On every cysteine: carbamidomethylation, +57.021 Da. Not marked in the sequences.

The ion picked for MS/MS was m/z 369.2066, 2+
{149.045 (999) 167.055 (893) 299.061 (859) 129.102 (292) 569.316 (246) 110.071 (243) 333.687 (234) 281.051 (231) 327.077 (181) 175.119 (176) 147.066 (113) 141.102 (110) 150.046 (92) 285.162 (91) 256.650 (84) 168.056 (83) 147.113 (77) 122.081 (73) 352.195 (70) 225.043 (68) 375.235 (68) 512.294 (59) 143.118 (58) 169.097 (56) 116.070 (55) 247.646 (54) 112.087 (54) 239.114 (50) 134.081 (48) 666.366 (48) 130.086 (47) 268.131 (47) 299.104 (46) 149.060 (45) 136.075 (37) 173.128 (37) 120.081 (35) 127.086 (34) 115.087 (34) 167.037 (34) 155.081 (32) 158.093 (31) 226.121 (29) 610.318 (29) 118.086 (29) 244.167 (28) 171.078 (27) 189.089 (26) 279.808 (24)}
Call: APGHTVR
Estimated probability: 0.95
Mods: none | Elemental formula: C31H52N12O9 | Theoretical neutral mass: 736.3980 Da | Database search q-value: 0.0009 | Precursor neutral mass: 736.399 Da
Assigned peaks:
{149.045 (999)[?] 167.055 (893)[?] 299.061 (859)[?] 129.102 (292)[?] 569.316 (246)[y5+] 110.071 (243)[imm(H)] 333.687 (234)[y6++] 281.051 (231)[?] 327.077 (181)[?] 175.119 (176)[y1+] 147.066 (113)[?] 141.102 (110)[a2+] 150.046 (92)[?] 285.162 (91)[y5++] 256.650 (84)[y4++] 168.056 (83)[?] 147.113 (77)[?] 122.081 (73)[?] 352.195 (70)[?] 225.043 (68)[?] 375.235 (68)[y3+] 512.294 (59)[y4+] 143.118 (58)[?] 169.097 (56)[b2+] 116.070 (55)[?] 247.646 (54)[y4-H2O++] 112.087 (54)[imm(R-NH3)] 239.114 (50)[?] 134.081 (48)[?] 666.366 (48)[y6+] 130.086 (47)[?] 268.131 (47)[?] 299.104 (46)[?] 149.060 (45)[?] 136.075 (37)[?] 173.128 (37)[?] 120.081 (35)[?] 127.086 (34)[?] 115.087 (34)[?] 167.037 (34)[?] 155.081 (32)[?] 158.093 (31)[y1-NH3+] 226.121 (29)[b3+] 610.318 (29)[?] 118.086 (29)[?] 244.167 (28)[?] 171.078 (27)[?] 189.089 (26)[?] 279.808 (24)[?]}

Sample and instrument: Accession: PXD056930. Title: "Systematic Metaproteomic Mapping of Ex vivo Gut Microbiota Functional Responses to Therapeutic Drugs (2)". Sample details: organism: human gut metagenome; material: feces (ex vivo cultured gut microbiota). Protease: trypsin. Note that the data were acquired on Orbitrap Exploris 480 with HCD fragmentation.